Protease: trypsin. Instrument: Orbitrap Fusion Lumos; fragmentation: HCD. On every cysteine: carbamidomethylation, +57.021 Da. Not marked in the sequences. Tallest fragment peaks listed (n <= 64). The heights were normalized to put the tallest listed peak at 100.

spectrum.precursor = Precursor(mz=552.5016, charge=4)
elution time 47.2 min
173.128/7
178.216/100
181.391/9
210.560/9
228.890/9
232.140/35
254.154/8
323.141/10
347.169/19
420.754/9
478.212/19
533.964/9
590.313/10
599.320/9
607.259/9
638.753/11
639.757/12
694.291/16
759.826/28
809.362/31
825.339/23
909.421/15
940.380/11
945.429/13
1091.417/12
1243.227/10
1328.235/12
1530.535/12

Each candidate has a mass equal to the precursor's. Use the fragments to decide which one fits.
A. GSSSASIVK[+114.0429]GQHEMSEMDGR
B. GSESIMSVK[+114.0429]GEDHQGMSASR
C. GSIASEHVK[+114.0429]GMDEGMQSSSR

Select A (GSSSASIVK[+114.0429]GQHEMSEMDGR). The counts of b and y ions that match are 11 for A, 0 for B and 0 for C.

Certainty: confident
Ion assignments: 232.140 y2; 809.362 y13++; 759.826 y12++; 825.339 y7; 347.169 y3; 478.212 y4; 694.291 y6; 909.421 y15++; 1091.417 y9; 638.753 y11++; 607.259 y5